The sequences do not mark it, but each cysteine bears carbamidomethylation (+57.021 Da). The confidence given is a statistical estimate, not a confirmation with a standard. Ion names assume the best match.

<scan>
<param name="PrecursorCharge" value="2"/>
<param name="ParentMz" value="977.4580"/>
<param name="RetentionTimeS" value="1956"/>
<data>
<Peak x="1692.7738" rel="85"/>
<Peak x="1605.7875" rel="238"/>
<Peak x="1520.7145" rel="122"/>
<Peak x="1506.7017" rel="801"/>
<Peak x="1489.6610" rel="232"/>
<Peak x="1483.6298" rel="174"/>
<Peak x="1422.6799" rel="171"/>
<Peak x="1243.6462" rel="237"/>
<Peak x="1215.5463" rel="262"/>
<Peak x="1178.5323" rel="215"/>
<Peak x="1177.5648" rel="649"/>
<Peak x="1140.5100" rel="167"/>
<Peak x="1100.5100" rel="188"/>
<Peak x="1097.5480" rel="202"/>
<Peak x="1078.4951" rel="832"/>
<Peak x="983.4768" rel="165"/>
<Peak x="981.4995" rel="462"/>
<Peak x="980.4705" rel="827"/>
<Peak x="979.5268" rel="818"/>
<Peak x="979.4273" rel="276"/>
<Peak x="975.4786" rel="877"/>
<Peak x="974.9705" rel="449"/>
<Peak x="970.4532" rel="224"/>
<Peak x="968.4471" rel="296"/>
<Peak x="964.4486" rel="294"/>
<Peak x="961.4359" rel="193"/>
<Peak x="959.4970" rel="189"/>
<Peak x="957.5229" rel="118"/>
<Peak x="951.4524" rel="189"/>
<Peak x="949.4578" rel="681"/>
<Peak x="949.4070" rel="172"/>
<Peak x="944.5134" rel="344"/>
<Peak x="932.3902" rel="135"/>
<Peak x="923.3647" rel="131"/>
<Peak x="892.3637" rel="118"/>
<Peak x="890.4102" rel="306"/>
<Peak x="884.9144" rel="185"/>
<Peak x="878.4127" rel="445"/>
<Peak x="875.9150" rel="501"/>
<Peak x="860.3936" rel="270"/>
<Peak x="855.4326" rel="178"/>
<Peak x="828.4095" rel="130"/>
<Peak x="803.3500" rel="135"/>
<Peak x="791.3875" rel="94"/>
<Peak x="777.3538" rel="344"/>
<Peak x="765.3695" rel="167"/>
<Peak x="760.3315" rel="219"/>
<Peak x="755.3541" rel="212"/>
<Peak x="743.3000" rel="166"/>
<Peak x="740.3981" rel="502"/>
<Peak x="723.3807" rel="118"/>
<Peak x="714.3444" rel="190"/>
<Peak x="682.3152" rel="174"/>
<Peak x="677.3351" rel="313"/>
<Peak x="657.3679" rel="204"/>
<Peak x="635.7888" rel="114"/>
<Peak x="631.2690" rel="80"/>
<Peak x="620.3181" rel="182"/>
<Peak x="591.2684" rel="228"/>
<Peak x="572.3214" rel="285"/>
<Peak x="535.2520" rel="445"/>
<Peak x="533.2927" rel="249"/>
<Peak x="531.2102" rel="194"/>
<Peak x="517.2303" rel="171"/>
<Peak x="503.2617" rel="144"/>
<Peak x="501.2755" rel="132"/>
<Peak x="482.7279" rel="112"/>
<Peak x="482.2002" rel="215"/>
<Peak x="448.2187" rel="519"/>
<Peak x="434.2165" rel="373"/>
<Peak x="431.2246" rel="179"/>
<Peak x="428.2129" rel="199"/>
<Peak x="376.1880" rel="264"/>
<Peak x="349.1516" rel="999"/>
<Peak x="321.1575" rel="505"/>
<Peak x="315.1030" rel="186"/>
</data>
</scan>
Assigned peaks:
y4 434.22
y5 +V 533.29
y6 +S 620.32
y7 +G 677.34
y9 +NS 878.41
y10 +A 949.46
y11 +E 1078.50
y12 +V 1177.56
y15 +SNQ 1506.70
y16 +V 1605.79
y17^2 +Y 884.91
b3 +NAY 349.15
b4 +V 448.22
b5 +S 535.25
b7 +NQ 777.35
b15 1520.71
y9-H2O 860.39
y15-NH3 1489.66
y17-H2O^2 875.92
b5-H2O 517.23
b7-NH3 760.33
a3 321.16
precursor-H2O^2 968.45
internal QVEA 428.21
Rank 1: NAYVSNQVEANSGSVGMAR
Confidence in the match: very strong
Formula: C79H128N26O30S
Calculated monoisotopic mass: 1952.9010 Da
Precursor mass error: +0.2 ppm
Backbone bonds with an ion: 12 of 18
Neutral mass: 1952.901 Da

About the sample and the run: Derived from Arabidopsis thaliana. Sample details: extract: IgG bead affinity purification, in-gel tryptic digest. Proteolysis: trypsin. The peptides were measured on maXis.